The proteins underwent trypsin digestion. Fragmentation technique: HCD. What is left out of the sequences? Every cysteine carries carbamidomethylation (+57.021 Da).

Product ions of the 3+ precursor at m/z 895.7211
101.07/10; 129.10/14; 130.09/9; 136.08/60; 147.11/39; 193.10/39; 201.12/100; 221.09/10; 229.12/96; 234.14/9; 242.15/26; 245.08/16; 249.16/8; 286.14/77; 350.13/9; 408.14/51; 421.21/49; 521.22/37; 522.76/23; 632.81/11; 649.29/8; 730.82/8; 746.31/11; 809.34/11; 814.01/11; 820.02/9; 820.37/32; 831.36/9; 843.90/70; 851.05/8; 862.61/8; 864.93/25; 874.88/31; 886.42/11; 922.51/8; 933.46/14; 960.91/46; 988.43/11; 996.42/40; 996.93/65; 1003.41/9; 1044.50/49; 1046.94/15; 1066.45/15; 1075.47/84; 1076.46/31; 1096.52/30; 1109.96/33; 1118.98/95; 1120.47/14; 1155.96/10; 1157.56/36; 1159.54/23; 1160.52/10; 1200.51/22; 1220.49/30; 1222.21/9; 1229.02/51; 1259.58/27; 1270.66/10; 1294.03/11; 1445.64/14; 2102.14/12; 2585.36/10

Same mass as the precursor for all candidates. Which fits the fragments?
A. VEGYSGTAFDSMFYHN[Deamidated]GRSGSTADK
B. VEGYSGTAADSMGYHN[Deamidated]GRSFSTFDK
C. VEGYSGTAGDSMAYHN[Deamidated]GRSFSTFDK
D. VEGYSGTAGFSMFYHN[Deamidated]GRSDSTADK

C
b and y ion matches: 10 for A, 13 for B, 15 for C and 10 for D.

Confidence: confident
Assigned peaks: a2 = 201.12, b2 = 229.12, y21²⁺ = 1118.98, y20²⁺ = 1075.47, b3 = 286.14, Imm-Y = 136.08, y23²⁺ = 1229.02, y9 = 1044.50, y17²⁺ = 960.91, y18²⁺ = 996.42, internal-GY-CO = 193.10, y1 = 147.11, y21-H2O²⁺ = 1109.96, y15²⁺ = 874.88, y23-NH3²⁺ = 1220.49, y9²⁺ = 522.76, y10 = 1159.54, y22²⁺ = 1200.51, y20-H2O²⁺ = 1066.45, y19²⁺ = 1046.94, y1-H2O = 129.10, internal-GY = 221.09, internal-EGY = 350.13, y1-NH3 = 130.09, y14²⁺ = 831.36